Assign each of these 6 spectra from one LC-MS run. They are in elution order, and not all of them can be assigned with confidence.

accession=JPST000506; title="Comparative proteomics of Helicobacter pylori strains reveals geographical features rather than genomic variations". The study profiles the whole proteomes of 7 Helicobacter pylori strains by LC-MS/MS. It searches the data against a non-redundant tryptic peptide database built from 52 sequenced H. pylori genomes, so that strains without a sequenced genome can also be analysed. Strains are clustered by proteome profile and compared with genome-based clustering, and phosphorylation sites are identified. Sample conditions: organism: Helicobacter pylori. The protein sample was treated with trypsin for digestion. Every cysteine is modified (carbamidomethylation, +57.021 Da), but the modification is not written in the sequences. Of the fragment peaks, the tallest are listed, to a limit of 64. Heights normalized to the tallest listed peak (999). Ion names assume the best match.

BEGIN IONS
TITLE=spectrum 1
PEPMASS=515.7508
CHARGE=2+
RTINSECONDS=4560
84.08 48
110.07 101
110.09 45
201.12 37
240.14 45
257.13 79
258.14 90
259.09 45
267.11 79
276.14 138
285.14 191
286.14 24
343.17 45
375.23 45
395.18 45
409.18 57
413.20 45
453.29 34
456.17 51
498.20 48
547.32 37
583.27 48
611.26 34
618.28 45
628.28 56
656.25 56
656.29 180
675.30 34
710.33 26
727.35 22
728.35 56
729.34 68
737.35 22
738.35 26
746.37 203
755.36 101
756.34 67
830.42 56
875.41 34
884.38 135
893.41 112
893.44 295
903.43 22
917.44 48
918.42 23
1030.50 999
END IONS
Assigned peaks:
  84.08 imm. K-NH3
  110.07 imm. H
  258.14 y2-H2O
  285.14 b2
  343.17 int. NEV
  375.23 y3
  395.18 b3-H2O
  413.20 b3
  656.29 b5
  727.35 a6
  728.35 y6-H2O
  729.34 y6-NH3
  737.35 b6-H2O
  746.37 y6
  755.36 b6
  875.41 y7-H2O
  884.38 b7
  893.44 y7
  1030.50 precursor
Leading candidate: HFQNEVEK (0.99)

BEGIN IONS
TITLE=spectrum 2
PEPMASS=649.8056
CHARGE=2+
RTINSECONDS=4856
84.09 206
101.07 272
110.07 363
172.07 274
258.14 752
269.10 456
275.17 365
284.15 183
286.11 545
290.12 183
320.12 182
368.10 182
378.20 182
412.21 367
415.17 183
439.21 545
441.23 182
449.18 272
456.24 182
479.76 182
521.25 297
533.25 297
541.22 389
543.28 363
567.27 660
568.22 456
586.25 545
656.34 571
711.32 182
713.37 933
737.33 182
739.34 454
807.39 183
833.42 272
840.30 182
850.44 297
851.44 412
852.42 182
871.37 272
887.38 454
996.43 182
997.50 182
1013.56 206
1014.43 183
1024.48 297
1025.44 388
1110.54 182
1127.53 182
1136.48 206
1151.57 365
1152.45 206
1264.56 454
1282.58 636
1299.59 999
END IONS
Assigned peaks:
  101.07 imm. Q
  172.07 b2
  275.17 y2
  415.17 int. NYH
  449.18 b4
  543.28 y4
  568.22 b5-H2O
  586.25 b5
  656.34 y5
  713.37 y6
  833.42 y7-NH3
  850.44 y7
  887.38 b8
  1127.53 y9
Leading candidate: NGNYHGIMHQK (0.99)

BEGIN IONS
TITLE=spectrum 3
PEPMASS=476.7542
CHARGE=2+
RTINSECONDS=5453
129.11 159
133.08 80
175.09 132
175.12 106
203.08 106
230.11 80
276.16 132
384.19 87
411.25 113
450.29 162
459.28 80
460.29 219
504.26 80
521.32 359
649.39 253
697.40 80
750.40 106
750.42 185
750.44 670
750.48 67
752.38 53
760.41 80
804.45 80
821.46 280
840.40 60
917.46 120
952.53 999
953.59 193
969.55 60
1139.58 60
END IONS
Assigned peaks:
  175.09 a2
  175.12 y1
  203.08 b2
  450.29 y3
  521.32 y4
  649.39 y5
  750.42 y6
  821.46 y7
Leading candidate: MATQAFKR (0.99)

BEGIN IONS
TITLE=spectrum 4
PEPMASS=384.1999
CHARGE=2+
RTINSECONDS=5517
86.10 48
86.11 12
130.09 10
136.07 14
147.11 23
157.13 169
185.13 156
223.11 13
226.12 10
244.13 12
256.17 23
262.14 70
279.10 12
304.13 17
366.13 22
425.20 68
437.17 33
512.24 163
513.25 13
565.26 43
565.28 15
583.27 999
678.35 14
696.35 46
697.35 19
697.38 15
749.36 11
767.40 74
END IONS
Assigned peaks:
  86.10 imm. L/I
  136.07 imm. Y
  147.11 y1
  157.13 a2
  185.13 b2
  244.13 y2-H2O
  256.17 b3
  262.14 y2
  279.10 int. YD
  366.13 int. SYD
  425.20 y3
  437.17 int. ASYD
  512.24 y4
  565.26 y5-H2O
  583.27 y5
  678.35 y6-H2O
  696.35 y6
  767.40 precursor
Leading candidate: ALASYDK (0.99)

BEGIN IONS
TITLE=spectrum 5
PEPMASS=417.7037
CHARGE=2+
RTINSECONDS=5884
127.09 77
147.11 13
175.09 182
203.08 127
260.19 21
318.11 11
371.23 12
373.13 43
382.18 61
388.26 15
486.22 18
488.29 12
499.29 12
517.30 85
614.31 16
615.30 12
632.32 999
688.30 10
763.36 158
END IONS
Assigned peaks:
  147.11 y1
  175.09 a2
  203.08 b2
  260.19 y2
  318.11 b3
  371.23 y3-NH3
  373.13 int. DEQ
  382.18 y6++
  388.26 y3
  486.22 int. DEQI
  499.29 y4-H2O
  517.30 y4
  614.31 y5-H2O
  615.30 y5-NH3
  632.32 y5
  688.30 b6
  763.36 y6
Leading candidate: AMDEQIK (0.50); alternatively AMDEQLK (0.50)

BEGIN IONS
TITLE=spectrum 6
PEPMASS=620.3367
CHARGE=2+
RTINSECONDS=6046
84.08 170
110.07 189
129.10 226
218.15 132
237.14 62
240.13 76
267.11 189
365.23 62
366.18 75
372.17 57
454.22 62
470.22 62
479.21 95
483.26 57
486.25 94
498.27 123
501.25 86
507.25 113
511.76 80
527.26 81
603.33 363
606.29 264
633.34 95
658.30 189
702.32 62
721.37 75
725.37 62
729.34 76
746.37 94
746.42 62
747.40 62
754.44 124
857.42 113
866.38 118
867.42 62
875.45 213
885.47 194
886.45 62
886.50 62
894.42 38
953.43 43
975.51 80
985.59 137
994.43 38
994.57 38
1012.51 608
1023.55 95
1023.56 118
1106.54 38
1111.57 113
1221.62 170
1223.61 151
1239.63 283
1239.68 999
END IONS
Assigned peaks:
  84.08 imm. K-NH3
  110.07 imm. H
  129.10 y1-H2O
  218.15 y2
  365.23 b3
  366.18 int. VHE
  486.25 y4
  511.76 b8++
  875.45 y7
  885.47 b7
  1012.51 y8
  1111.57 y9
  1239.68 precursor
Leading candidate: KVHELFMHAK (0.99)